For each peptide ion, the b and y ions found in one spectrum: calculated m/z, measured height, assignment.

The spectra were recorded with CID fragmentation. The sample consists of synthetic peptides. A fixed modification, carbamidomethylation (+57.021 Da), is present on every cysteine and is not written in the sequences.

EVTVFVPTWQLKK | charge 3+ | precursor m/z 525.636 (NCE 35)
229.118	1	b(2)
258.679	1	y(4)++
275.208	1	y(2)
330.166	1	b(3)
351.719	1	y(5)++
402.242	1	y(6)++
429.234	1	b(4)
450.769	4	y(7)++
500.303	14	y(8)++
516.350	1	y(4)
573.837	100	y(9)++
576.303	1	b(5)
623.371	5	y(10)++
673.895	12	y(11)++
702.430	1	y(5)
714.898	1	b(12)++
723.429	1	y(12)++
772.424	1	b(7)
803.477	1	y(6)
900.530	1	y(7)
999.599	1	y(8)

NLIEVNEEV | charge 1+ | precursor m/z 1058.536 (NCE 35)
341.218	8	b(3)
376.171	1	y(3)
470.261	16	b(4)
490.214	7	y(4)
569.329	42	b(5)
589.283	15	y(5)
683.372	20	b(6)
718.325	22	y(6)
812.415	89	b(7)
831.409	17	y(7)
941.457	100	b(8)
944.494	3	y(8)

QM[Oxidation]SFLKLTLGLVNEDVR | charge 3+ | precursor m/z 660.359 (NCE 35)
195.111	1	y(3)++
274.187	50	y(2)
276.101	2	b(2)
316.654	1	y(5)++
363.133	1	b(3)
366.188	5	y(6)++
376.194	1	b(6)++
389.214	5	y(3)
422.730	3	y(7)++
451.241	3	y(8)++
483.260	1	b(8)++
507.783	8	y(9)++
510.202	1	b(4)
518.257	10	y(4)
539.802	4	b(9)++
558.306	3	y(10)++
568.313	3	b(10)++
614.848	5	y(11)++
623.286	10	b(5)
624.855	12	b(11)++
632.300	79	y(5)
674.389	3	b(12)++
678.896	5	y(12)++
731.368	50	y(6)
731.410	50	b(13)++
735.438	4	y(13)++
751.381	2	b(6)
795.932	2	b(14)++
808.972	3	y(14)++
844.452	100	y(7)
852.488	20	y(15)++
853.445	34	b(15)++
864.465	1	b(7)
901.474	35	y(8)
926.006	1	y(16)++
965.512	3	b(8)
1014.558	5	y(9)
1078.597	5	b(9)
1115.605	2	y(10)
1135.618	1	b(10)
1228.690	1	y(11)
1248.702	1	b(11)
1347.771	1	b(12)

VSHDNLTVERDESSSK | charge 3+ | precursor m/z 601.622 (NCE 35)
187.108	1	b(2)
204.608	1	y(4)++
220.100	1	b(4)++
234.145	1	y(2)
269.129	1	y(5)++
277.122	1	b(5)++
321.177	1	y(3)
324.167	3	b(3)
326.643	1	y(6)++
384.188	1	b(7)++
404.693	5	y(7)++
408.209	6	y(4)
439.194	3	b(4)
469.215	1	y(8)++
498.243	1	b(9)++
537.251	7	y(5)
553.237	1	b(5)
569.273	100	y(10)++
576.294	2	b(10)++
625.815	5	y(11)++
633.807	7	b(11)++
652.278	1	y(6)
666.321	2	b(6)
682.836	23	y(12)++
698.329	7	b(12)++
740.350	65	y(13)++
741.845	9	b(13)++
767.368	2	b(7)
785.361	3	b(14)++
808.879	44	y(14)++
828.877	3	b(15)++
852.395	13	y(15)++
866.437	1	b(8)
937.422	1	y(8)
995.479	1	b(9)
1036.491	1	y(9)
1137.538	1	y(10)
1151.580	1	b(10)
1250.622	1	y(11)
1266.607	1	b(11)
1364.665	1	y(12)
1479.692	1	y(13)

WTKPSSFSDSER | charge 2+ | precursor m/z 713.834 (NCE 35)
288.134	4	b(2)
304.162	1	y(2)
344.177	1	b(6)++
391.194	7	y(3)
414.180	1	y(7)++
416.229	3	b(3)
417.711	1	b(7)++
461.227	1	b(8)++
506.221	3	y(4)
506.223	3	y(9)++
513.282	1	b(4)
562.256	2	b(10)++
570.270	37	y(10)++
593.253	2	y(5)
600.314	1	b(5)
620.794	6	y(11)++
626.778	2	b(11)++
687.346	3	b(6)
740.321	3	y(6)
827.353	3	y(7)
834.414	1	b(7)
914.385	4	y(8)
921.446	1	b(8)
1011.438	100	y(9)
1036.473	7	b(9)
1123.505	1	b(10)
1139.533	5	y(10)
1240.580	1	y(11)
1252.548	2	b(11)

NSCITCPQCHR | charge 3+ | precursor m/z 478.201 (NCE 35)
175.119	3	y(1)
202.082	7	b(2)
236.608	1	y(3)++
312.178	1	y(2)
349.164	13	y(5)++
362.113	6	b(3)
429.179	12	y(6)++
472.209	100	y(3)
479.703	2	y(7)++
536.245	42	y(8)++
600.267	2	y(4)
616.260	77	y(9)++
629.742	1	b(10)++
659.776	12	y(10)++
697.320	10	y(5)
736.275	1	b(6)
833.328	1	b(7)
857.351	1	y(6)
958.398	1	y(7)
961.387	1	b(8)

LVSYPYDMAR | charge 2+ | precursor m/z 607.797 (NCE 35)
175.119	1	y(1)
213.160	17	b(2)
246.156	1	y(2)
300.192	9	b(3)
328.147	1	y(5)++
376.673	13	y(6)++
377.197	13	y(3)
458.205	5	y(7)++
463.255	9	b(4)
492.223	4	y(4)
501.721	8	y(8)++
551.255	3	y(9)++
560.308	2	b(5)
655.287	3	y(5)
723.371	1	b(6)
752.340	94	y(6)
838.398	2	b(7)
915.403	18	y(7)
969.439	1	b(8)
1002.435	100	y(8)
1040.476	1	b(9)
1101.503	1	y(9)

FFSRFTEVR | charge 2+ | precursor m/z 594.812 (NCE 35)
175.119	4	y(1)
274.187	59	y(2)
295.144	2	b(2)
326.177	1	y(5)++
343.176	1	b(5)++
382.176	1	b(3)
403.230	1	y(3)
404.227	1	y(6)++
447.743	4	y(7)++
458.222	1	b(7)++
504.278	3	y(4)
507.756	1	b(8)++
521.277	2	y(8)++
538.277	4	b(4)
651.346	6	y(5)
685.346	1	b(5)
786.393	4	b(6)
807.447	1	y(6)
894.479	1	y(7)
915.436	100	b(7)
1014.504	12	b(8)
1041.548	1	y(8)

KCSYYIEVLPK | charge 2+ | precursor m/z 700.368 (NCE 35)
244.166	49	y(2)
289.133	6	b(2)
293.184	1	y(5)++
351.649	1	b(5)++
357.250	13	y(3)
376.165	2	b(3)
408.191	1	b(6)++
431.258	1	y(7)++
456.318	19	y(4)
472.713	2	b(7)++
522.247	4	b(8)++
539.228	4	b(4)
556.305	1	y(9)++
585.361	13	y(5)
627.315	5	b(10)++
636.321	13	y(10)++
702.292	1	b(5)
815.376	10	b(6)
861.508	22	y(7)
944.418	23	b(7)
1024.571	17	y(8)
1043.487	24	b(8)
1111.603	51	y(9)
1156.571	100	b(9)
1253.623	1	b(10)
1271.634	83	y(10)

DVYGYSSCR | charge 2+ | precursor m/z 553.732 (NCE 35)
175.119	1	y(1)
215.103	11	b(2)
335.150	4	y(2)
336.642	1	y(5)++
365.153	1	y(6)++
378.166	10	b(3)
422.182	12	y(3)
435.187	12	b(4)
446.685	100	y(7)++
496.219	2	y(8)++
509.214	40	y(4)
598.251	20	b(5)
672.277	19	y(5)
685.283	6	b(6)
729.298	41	y(6)
772.315	1	b(7)
892.362	41	y(7)
932.345	1	b(8)
991.430	1	y(8)